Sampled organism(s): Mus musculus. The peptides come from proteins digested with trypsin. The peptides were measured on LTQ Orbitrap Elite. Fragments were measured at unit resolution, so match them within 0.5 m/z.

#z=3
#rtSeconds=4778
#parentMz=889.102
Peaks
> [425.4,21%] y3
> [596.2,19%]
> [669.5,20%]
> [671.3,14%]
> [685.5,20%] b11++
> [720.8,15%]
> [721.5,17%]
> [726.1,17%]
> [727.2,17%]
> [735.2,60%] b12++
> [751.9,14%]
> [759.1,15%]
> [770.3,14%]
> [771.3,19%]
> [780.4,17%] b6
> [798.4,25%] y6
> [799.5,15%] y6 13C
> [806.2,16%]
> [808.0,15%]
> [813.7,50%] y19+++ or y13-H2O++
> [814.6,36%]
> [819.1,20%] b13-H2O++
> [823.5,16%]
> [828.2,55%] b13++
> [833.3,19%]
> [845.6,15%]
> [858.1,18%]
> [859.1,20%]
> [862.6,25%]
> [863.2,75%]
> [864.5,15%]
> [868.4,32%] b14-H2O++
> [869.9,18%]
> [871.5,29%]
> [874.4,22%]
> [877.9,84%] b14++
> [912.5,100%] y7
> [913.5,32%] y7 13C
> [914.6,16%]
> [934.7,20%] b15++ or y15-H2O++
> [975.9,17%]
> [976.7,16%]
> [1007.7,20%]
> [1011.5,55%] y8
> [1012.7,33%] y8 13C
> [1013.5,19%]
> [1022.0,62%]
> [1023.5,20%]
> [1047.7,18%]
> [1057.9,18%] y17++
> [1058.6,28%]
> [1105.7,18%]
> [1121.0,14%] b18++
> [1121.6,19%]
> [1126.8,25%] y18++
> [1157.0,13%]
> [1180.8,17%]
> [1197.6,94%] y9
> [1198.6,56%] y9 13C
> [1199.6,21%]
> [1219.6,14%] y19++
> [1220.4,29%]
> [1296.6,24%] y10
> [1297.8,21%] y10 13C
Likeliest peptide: (cam)-GIWHNDNKSFLVWVNEEDHLR (confidence 55%); or GIWH(cam)NDNKSFLVWVNEEDHLR (confidence 10%)
Localization is not certain.